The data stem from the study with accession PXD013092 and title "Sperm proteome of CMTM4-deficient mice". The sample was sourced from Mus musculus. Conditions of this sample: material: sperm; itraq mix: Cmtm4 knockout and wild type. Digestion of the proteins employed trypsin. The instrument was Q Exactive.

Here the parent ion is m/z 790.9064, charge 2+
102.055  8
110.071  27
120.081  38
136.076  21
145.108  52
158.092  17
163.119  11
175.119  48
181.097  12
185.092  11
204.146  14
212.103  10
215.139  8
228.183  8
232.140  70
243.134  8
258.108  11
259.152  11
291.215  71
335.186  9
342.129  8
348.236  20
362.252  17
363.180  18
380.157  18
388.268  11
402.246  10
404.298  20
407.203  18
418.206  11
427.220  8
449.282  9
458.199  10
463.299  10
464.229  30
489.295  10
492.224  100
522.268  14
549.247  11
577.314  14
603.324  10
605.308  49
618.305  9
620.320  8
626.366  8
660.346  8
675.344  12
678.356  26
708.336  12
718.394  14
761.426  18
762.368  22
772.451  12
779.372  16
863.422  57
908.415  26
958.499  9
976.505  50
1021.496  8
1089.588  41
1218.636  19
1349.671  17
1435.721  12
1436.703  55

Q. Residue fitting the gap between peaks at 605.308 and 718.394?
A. The gap equals 113.086 and corresponds to leucine or isoleucine (L/I), which has a residue mass of 113.084.

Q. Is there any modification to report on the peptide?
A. Yes. To be listed: an iTRAQ 4-plex tag on the N-terminus.

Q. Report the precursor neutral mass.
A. It comes to 1579.798 Da, via (m/z − 1.00728) × 2.

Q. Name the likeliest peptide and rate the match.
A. (itraq4)-SMELLTSSLNEGR
Assignment confidence: 99%

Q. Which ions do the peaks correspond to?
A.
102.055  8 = E immonium
110.071  27 = n/a
120.081  38 = n/a
136.076  21 = n/a
145.108  52 = intact tag
158.092  17 = y(1)-17
163.119  11 = n/a
175.119  48 = y(1)
181.097  12 = n/a
185.092  11 = n/a
204.146  14 = a(1)
212.103  10 = n/a
215.139  8 = int(LT)
228.183  8 = n/a
232.140  70 = b(1)
243.134  8 = int(EL)
258.108  11 = n/a
259.152  11 = n/a
291.215  71 = n/a
335.186  9 = a(2)
342.129  8 = n/a
348.236  20 = n/a
362.252  17 = n/a
363.180  18 = b(2)
380.157  18 = n/a
388.268  11 = n/a
402.246  10 = n/a
404.298  20 = n/a
407.203  18 = n/a
418.206  11 = n/a
427.220  8 = n/a
449.282  9 = n/a
458.199  10 = y(4)-17
463.299  10 = n/a
464.229  30 = a(3)
489.295  10 = n/a
492.224  100 = b(3)
522.268  14 = n/a
549.247  11 = n/a
577.314  14 = a(4)
603.324  10 = n/a
605.308  49 = b(4)
618.305  9 = n/a
620.320  8 = n/a
626.366  8 = n/a
660.346  8 = n/a
675.344  12 = y(6)
678.356  26 = n/a
708.336  12 = n/a
718.394  14 = b(5)
761.426  18 = n/a
762.368  22 = y(7)
772.451  12 = n/a
779.372  16 = n/a
863.422  57 = y(8)
908.415  26 = n/a
958.499  9 = y(9)-18
976.505  50 = y(9)
1021.496  8 = n/a
1089.588  41 = y(10)
1218.636  19 = y(11)
1349.671  17 = b(11)
1435.721  12 = n/a
1436.703  55 = n/a

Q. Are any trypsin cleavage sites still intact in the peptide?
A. None present.